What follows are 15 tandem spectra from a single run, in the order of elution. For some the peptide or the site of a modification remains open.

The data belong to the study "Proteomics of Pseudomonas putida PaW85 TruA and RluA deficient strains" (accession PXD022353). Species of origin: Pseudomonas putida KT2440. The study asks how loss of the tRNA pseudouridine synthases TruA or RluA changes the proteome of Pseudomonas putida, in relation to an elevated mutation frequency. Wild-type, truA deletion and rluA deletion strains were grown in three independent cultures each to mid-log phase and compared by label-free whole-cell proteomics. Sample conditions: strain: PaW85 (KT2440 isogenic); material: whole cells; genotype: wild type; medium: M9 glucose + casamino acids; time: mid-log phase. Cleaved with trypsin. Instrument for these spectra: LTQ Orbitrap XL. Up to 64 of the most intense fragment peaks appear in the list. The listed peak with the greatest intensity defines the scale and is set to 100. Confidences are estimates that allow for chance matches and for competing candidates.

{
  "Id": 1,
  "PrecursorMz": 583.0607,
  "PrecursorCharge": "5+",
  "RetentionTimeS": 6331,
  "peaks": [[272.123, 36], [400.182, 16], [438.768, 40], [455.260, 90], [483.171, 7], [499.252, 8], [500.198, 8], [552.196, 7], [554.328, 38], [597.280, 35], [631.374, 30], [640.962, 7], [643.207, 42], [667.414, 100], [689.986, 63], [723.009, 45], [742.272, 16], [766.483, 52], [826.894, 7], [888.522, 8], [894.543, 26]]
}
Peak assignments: 483.171 (b4), 643.207 (b5 +C(cam)), 742.272 (b6 +V)
Plausible peptides:
1. NHAC(cam)C(cam)VVFMHEHDLNN(deam)RPEWSQK as its M+2 isotope (20%)
2. NHAC(cam)C(cam)VVFMHEHDLNNRPEWSQK as its M+3 isotope (15%)
3. NHAC(cam)C(cam)VVFMHEHDLN(deam)NRPEWSQK as its M+2 isotope (15%)
4. NHAC(cam)C(cam)VVFMHEHDLNNRPEWSQ(deam)K as its M+2 isotope (5%)

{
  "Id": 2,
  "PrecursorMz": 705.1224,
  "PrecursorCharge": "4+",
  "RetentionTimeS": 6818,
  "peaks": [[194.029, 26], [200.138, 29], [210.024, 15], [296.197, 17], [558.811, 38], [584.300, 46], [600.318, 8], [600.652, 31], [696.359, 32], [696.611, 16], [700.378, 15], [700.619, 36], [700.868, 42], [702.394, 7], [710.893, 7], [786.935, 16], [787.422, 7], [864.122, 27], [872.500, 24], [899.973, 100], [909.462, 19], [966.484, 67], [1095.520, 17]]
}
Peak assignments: 872.500 (y7), 558.811 (y9^2+ +PF), 899.973 (y14^2+), 600.318 (y14^3+), 702.394 (b7-17), 200.138 (a2), 700.378 (precursor-18^4+), 700.619 (precursor-17^4+), 600.652 (y14^3+ isotope), 700.868 (precursor-17^4+ isotope)
Plausible peptides:
1. QVIGHLANANPEYRHPFMIERPVK as its M+1 isotope (30%)
2. QVIGHLANAN(deam)PEYRHPFMIERPVK (10%)
3. Q(deam)VIGHLANANPEYRHPFMIERPVK (5%)
4. QVIGHLAN(deam)ANPEYRHPFMIERPVK (5%)

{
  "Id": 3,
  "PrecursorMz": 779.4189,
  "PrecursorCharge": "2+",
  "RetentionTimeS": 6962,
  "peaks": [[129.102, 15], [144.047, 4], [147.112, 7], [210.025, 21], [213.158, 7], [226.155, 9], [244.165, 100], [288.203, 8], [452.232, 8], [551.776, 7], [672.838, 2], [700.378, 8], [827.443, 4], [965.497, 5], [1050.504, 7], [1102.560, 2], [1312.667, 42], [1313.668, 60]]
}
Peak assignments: 288.203 (y2 +LR), 700.378 (y5 +PWE), 965.497 (y8 +GAH), 1102.560 (y9 +H), 551.776 (y9^2+), 672.838 (y11^2+ +LE), 213.158 (b2 +IV)
Plausible peptides:
1. IVLEHGAHPWELR as its M+1 isotope (90%)

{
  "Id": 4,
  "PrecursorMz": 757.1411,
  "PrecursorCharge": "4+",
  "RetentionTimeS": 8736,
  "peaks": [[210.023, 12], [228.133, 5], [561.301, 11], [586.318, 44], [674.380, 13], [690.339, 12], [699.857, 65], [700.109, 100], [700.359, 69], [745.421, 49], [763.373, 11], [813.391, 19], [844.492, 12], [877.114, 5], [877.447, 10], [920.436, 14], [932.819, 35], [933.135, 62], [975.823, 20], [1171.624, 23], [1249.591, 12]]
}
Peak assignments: 674.380 (y5), 745.421 (y6 +A), 844.492 (y7 +V), 1171.624 (y10 +PTE), 586.318 (y10^2+), 932.819 (y25^3+), 699.857 (y25^4+), 228.133 (b3 +VGA), 1249.591 (y22-17^2+), 700.109 (y25^4+ isotope), 700.359 (y25^4+ 2nd isotope)
Plausible peptides:
1. VGAPAIELHTGRYADAETPTEVAEELKR as its M+2 isotope (60%)

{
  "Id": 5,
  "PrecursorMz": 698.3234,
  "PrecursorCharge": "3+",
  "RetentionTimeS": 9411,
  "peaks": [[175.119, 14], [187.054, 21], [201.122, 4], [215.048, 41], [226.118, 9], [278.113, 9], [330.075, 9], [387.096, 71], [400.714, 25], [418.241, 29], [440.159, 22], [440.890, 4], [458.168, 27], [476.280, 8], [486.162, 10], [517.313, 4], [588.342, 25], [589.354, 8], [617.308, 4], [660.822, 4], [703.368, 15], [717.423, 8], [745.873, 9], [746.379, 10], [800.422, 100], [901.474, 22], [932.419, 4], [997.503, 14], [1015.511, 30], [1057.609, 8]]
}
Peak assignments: 175.119 (y1 +R), 418.241 (y4 +AAT), 517.313 (y5 +V), 588.342 (y6 +A), 703.368 (y7 +D), 800.422 (y8 +P), 400.714 (y8^2+), 901.474 (y9 +T), 1015.511 (y10 +N), 215.048 (b2 +C(pyrocam)A), 330.075 (b3 +D), 387.096 (b4 +G), 486.162 (b5 +V), 997.503 (y10-18), 187.054 (a2), 458.168 (a5), 201.122 (int. VT), 278.113 (int. YN)
Plausible peptides:
1. C(pyrocam)ADGVTTYNLNTPDAVAATR (75%)

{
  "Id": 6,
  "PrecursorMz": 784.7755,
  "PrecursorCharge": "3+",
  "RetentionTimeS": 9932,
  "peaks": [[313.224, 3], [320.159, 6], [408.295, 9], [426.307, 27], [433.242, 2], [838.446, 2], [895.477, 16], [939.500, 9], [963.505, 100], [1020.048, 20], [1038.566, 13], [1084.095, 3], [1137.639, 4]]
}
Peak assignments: 963.505 (y16^2+), 1020.048 (y17^2+ +L), 1084.095 (y18^2+ +K), 313.224 (b3 +ALK), 426.307 (b4 +L), 408.295 (b4-18)
Plausible peptides:
1. ALKLPLYTQRPEDLAEQLPR as its M+1 isotope (60%)

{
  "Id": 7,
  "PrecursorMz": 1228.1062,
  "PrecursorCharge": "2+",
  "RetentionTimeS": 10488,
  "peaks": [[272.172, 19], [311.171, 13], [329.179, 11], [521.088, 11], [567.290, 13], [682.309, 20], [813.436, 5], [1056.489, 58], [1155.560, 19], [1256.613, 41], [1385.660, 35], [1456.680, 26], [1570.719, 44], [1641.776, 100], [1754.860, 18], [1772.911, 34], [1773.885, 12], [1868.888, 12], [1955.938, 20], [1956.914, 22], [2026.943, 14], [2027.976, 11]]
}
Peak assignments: 567.290 (y4), 682.309 (y5 +D), 1056.489 (y9), 1155.560 (y10 +V), 1256.613 (y11 +T), 1385.660 (y12 +E), 1456.680 (y13 +A), 1570.719 (y14 +N), 1641.776 (y15 +A), 1754.860 (y16 +I), 1868.888 (y17 +N), 1955.938 (y18 +S), 2026.943 (y19 +A), 329.179 (b3 +LNT), 813.436 (b8), 1772.911 (b18), 311.171 (b3-18)
Plausible peptides:
1. LNTVASNIANAETVSSSIDQTYR as its M+1 isotope (99%)

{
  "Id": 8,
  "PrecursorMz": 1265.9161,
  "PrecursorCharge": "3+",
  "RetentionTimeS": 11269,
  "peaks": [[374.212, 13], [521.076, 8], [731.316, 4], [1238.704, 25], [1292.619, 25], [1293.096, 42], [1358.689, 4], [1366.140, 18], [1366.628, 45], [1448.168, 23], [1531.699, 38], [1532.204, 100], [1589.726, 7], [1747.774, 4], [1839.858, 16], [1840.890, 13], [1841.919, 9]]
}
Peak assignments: 374.212 (y3 +QAR), 1293.096 (y23^2+), 1366.628 (y24^2+ +F), 1448.168 (y25^2+ +Y), 1532.204 (y27^2+ +PA), 1589.726 (y28^2+ +D), 1747.774 (y31^2+ +NSD), 731.316 (b7)
Plausible peptides:
1. VTVNSDDPAYFGGYVTEN(deam)FHALHTHLGMTEDQAR as its M+2 isotope (55%)

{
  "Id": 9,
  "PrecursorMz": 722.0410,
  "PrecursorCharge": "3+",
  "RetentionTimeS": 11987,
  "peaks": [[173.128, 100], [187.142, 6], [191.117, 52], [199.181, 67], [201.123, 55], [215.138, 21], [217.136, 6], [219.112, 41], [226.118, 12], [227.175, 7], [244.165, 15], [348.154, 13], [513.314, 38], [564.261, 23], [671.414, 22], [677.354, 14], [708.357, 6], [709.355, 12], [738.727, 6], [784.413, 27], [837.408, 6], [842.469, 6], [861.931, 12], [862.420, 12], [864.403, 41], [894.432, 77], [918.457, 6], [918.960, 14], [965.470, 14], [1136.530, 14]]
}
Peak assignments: 709.355 (y7), 837.408 (y8 +Q), 894.432 (y9 +G), 965.470 (y10 +A), 1136.530 (y12 +GN), 227.175 (b2 +II), 201.123 (y2-17), 199.181 (a2)
Plausible peptides:
1. IISIGSVVGAMGNAGQAN(deam)YAAAK (80%)
2. IISIGSVVGAMGNAGQ(deam)ANYAAAK (10%)

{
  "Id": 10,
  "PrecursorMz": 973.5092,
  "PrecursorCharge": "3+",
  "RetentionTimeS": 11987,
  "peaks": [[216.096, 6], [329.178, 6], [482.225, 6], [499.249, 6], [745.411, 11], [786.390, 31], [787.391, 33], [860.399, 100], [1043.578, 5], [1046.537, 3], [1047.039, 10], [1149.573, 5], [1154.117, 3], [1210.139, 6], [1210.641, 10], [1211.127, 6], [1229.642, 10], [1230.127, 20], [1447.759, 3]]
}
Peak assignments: 745.411 (y7), 1043.578 (y10 +ANI), 1047.039 (y21^2+), 1154.117 (y23^2+ +LT), 1210.641 (y24^2+ +I), 499.249 (b5), 329.178 (y3-18), 482.225 (b5-17)
Plausible peptides:
1. GLDNVILTPHIGGSTAEAQ(deam)ANIGLEVAEK (30%)
2. GLDNVILTPHIGGSTAEAQANIGLEVAEK as its M+1 isotope (15%)
3. GLDNVILTPHIGGSTAEAQAN(deam)IGLEVAEK (5%)

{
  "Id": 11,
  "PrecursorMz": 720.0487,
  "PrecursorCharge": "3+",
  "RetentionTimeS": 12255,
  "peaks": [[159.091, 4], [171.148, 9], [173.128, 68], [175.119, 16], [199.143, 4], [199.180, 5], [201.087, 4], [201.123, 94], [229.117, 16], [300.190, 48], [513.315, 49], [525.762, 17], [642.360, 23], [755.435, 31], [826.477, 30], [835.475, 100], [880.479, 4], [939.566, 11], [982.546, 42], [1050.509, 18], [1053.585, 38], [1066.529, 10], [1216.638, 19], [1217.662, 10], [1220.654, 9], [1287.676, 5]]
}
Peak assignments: 175.119 (y1 +R), 835.475 (y7), 982.546 (y8 +F), 1053.585 (y9 +A), 1216.638 (y10 +Y), 1287.676 (y11 +A), 201.123 (b2 +SL), 300.190 (b3 +V), 173.128 (a2), 171.148 (int. VV-28), 199.143 (int. VV), 201.087 (int. EA), 229.117 (int. VE)
Plausible peptides:
1. SLVVEVGGEAYAFPLAHIER as its M+1 isotope (90%)

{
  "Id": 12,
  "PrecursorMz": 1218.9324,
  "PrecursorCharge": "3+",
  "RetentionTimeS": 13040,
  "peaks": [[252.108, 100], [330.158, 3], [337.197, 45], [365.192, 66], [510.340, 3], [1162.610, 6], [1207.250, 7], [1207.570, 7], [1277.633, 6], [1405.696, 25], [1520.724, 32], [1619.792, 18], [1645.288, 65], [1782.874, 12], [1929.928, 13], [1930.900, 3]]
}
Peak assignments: 510.340 (y4), 1162.610 (y10), 1277.633 (y11 +D), 1405.696 (y13 +GA), 1520.724 (y14 +D), 1619.792 (y15 +V), 1782.874 (y16 +Y), 1929.928 (y17 +F), 1645.288 (y29^2+), 252.108 (b3 +GHG), 365.192 (b4 +I), 337.197 (a4)
Plausible peptides:
1. GHGIPVYELNSVSELEFYVDGADESDAHLHLIK as its M+1 isotope (90%)

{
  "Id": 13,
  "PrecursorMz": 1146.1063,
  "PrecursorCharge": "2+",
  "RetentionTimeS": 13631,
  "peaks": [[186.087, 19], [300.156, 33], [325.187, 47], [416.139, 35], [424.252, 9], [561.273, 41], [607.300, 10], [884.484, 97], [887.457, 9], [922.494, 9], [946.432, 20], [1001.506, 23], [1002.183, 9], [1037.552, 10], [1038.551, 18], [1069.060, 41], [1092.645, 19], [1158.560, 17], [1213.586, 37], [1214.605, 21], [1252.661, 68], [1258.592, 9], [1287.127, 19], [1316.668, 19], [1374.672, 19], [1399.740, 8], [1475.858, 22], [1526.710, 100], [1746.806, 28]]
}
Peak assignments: 561.273 (y5), 884.484 (y8 +PIL), 1252.661 (y12), 1399.740 (y13 +F), 300.156 (b3 +EAV), 1037.552 (b9), 1038.551 (b9 isotope)
Plausible peptides:
1. EAVFPFAKFPGVDPILGPEMK as its M+2 isotope (90%)

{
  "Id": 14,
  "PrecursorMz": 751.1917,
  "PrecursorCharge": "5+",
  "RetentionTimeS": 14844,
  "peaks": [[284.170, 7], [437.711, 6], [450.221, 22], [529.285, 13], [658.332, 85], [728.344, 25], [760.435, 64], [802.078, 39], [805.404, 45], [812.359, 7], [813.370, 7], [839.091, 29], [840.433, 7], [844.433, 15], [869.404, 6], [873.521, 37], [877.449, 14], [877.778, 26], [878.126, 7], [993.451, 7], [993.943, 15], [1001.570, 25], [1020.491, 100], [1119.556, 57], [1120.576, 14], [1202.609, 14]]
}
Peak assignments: 284.170 (y2 +HK), 760.435 (y6), 873.521 (y7 +I), 1001.570 (y8 +Q), 844.433 (y22^3+), 877.449 (y23^3+ +V), 529.285 (b4), 658.332 (b5 +E), 805.404 (b6 +F), 1020.491 (b8 +SQ), 1119.556 (b9 +V), 437.711 (b7-18^2+), 877.778 (y23^3+ isotope)
Plausible peptides:
1. RMQIEFSQVVQGETDRLGLEMTAQQIYSLLHK as its M+3 isotope (85%)

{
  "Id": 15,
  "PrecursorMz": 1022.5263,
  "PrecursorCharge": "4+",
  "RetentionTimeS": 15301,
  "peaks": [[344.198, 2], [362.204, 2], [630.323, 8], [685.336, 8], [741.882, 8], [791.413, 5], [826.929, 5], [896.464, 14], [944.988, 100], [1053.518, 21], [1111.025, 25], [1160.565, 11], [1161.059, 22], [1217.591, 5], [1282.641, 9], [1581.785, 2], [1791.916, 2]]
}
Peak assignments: 896.464 (y7), 1282.641 (y11), 1791.916 (y16), 944.988 (y17^2+ +P), 630.323 (y17^3+), 1053.518 (y19^2+ +GC(cam)), 1111.025 (y20^2+ +D), 1160.565 (y21^2+ +V), 362.204 (b3 +LFT), 685.336 (b14^2+), 741.882 (b15^2+ +L), 791.413 (b16^2+ +V), 826.929 (b17^2+ +A), 344.198 (b3-18), 1161.059 (y21^2+ isotope)
Plausible peptides:
1. LFTVTTAGESHGPALVAIVDGC(cam)PPGLEISLADLQHDLDR as its M+2 isotope (70%)
2. LFTVTTAGESHGPALVAIVDGC(cam)PPGLELSLADLQHDLDR as its M+2 isotope (10%)
3. LFTVTTAGESHGPALVAIVDGC(cam)PPGLEITLGDLQHDLDR as its M+2 isotope (10%)